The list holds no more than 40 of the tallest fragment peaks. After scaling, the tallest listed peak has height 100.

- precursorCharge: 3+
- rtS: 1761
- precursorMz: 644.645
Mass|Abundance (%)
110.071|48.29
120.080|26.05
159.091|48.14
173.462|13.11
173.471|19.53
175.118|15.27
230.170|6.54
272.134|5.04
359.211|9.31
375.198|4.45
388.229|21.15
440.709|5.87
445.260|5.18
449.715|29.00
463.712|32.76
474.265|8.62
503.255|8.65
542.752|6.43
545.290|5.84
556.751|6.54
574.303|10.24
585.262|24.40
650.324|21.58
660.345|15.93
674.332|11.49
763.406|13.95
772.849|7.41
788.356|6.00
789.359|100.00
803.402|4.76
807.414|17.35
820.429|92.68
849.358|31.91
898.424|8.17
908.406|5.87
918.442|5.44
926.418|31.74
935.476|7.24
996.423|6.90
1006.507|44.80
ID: (tmt)-EWEDHWGLFDVNR
Confidence: 99%
PTMs: a TMT 6/10/11-plex tag on the N-terminus; Formula: C86[13C]4H123N22[15N]O25; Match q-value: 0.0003; From protein: glucan endo-1,3-beta-D-glucosidase (CTHT_0003990, G0RZS2); Residues: 687-699
Ion assignments: 789.359 (b4+), 820.429 (y7+), 110.071 (imm(H)), 159.091 (imm(W)), 1006.507 (y8+), 463.712 (b5++), 926.418 (b5+), 120.080 (imm(F)), 585.262 (b7++), 650.324 (y5+), 388.229 (y3+), 175.118 (y1+), 763.406 (y6+), 674.332 (b3+), 359.211 (b1+), 503.255 (y4+), 898.424 (a5+), 772.849 (b10++), 230.170 (whole tag), 556.751 (b6++), 908.406 (b5-H2O+), 545.290 (b2+), 272.134 (y2-NH3+), 803.402 (y7-NH3+)
Further peaks fit a co-eluting peptide: (tmt)-ASGEC(cam)DFQFWVAER, charge 3, m/z 644.30; its peaks: 375.198 (y3+), 445.260 (b3+), 474.265 (y4+), 574.303 (b4+), 660.345 (y5+), 807.414 (y6+), 849.358 (b6+), 935.476 (y7+), 996.423 (b7+)

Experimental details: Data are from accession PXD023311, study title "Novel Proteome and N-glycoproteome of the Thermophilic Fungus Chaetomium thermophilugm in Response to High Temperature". Derived from Thermochaetoides thermophila. Recorded for this sample: strain: CGMCC 3.17990; material: mycelium; medium: CCM medium; time: 3 days growth; temperature: 30, 50 and 55 °C mixed in one TMT set; fraction: 12. Peptides were generated by digestion with trypsin. Instrument: Q Exactive Plus (fragmentation by HCD).